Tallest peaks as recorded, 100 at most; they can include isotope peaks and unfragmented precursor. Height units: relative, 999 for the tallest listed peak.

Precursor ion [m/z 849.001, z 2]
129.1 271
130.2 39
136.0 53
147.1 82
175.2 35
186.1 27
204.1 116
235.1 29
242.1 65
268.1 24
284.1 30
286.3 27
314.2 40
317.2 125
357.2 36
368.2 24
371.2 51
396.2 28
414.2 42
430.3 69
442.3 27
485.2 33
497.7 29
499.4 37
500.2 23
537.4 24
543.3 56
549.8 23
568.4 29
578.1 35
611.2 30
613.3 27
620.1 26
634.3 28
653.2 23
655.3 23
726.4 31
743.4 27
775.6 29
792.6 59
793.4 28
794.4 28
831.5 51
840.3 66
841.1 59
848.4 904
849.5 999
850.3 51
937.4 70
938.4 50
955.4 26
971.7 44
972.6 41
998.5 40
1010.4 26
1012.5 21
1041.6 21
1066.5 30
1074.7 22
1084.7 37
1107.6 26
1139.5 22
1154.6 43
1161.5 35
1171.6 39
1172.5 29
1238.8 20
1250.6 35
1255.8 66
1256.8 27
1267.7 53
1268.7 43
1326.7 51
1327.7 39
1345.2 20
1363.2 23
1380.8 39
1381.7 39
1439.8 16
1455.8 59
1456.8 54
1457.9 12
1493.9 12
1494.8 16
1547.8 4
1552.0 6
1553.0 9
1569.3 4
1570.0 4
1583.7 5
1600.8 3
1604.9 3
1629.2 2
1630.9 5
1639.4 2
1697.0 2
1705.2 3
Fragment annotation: y1 = 147.1, y2 = 204.1, y3 = 317.2, y4 = 430.3, y5 = 543.3, y7 = 743.4, y9 = 971.7, y10 = 1084.7, y12 = 1255.8, y13 = 1326.7, y14 = 1455.8, y15 2+ = 792.6, b2 = 242.1, b3 = 371.2, b4 = 442.3, b5 = 499.4, b6 = 613.3, b7 = 726.4, b10 = 1041.6, b11 = 1154.6, b12 = 1267.7, b12 2+ = 634.3, b13 = 1380.8, b14 = 1493.9, y1-H2O = 129.1, y2-H2O = 186.1, y12-NH3 = 1238.8, b9-NH3 = 937.4, b12-NH3 = 1250.6, a4 = 414.2, precursor-H2O 2+ = 840.3, b9-NH3 M+1 = 938.4, y12 M+1 = 1256.8, b12 M+1 = 1268.7, y13 M+1 = 1327.7, b13 M+1 = 1381.7, y14 M+1 = 1456.8
Peptide candidates:
1. LKEAGNINNSLLILGK	0.99
Modified residues: none
Calculated mass: 1695.9883 Da
Bonds covered: 14 of 15
Residues whose order the peaks leave open: none

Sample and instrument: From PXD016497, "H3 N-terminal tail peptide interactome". The sample was prepared from Xenopus laevis. The sample was digested using trypsin. The mass spectrometer used was Orbitrap Fusion, with HCD as the fragmentation method. MS2 resolution: low (0.5 m/z tolerance).